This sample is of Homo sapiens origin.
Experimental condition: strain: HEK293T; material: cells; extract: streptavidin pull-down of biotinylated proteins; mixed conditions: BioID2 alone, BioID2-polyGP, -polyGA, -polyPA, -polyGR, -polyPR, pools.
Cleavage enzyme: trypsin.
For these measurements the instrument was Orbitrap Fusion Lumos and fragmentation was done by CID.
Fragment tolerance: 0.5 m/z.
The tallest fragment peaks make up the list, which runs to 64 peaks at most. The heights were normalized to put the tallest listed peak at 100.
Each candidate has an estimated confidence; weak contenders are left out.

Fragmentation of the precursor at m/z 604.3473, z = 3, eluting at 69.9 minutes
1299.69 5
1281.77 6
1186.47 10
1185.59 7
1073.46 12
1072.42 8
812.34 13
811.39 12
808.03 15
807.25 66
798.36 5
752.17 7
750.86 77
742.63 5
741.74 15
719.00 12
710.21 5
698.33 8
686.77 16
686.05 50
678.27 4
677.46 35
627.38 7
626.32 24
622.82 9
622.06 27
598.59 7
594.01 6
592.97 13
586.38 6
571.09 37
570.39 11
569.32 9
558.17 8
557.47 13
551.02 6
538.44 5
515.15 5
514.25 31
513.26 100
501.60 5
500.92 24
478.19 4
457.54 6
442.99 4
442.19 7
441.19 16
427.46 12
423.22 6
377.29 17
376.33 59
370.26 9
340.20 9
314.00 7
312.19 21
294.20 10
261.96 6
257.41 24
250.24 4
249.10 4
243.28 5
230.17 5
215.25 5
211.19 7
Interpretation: TPLEQEIFNLLHK(+229.16)
Conf.: 99%
Elemental formula: C81[13C]4H136N19[15N]O23 | Precursor error: +0.5 ppm | Bond coverage: 12 of 12 | Precursor neutral mass: 1810.020 Da
Identified fragments: 376.33 is y1, 513.26 is y2, 257.41 is y2++, 626.32 is y3, 370.26 is y4++, 427.46 is y5++, 557.47 is y7++, 622.06 is y8++, 686.05 is y9++, 750.86 is y10++, 807.25 is y11++, 571.09 is y12+++, 312.19 is b3, 441.19 is b4, 569.32 is b5, 698.33 is b6, 811.39 is b7, 1072.42 is b9, 1185.59 is b10, 294.20 is b3-H2O, 423.22 is b4-H2O, 500.92 is y6++ or y10+++, 377.29 is y1 isotope, 514.25 is y2 isotope, 627.38 is y3 isotope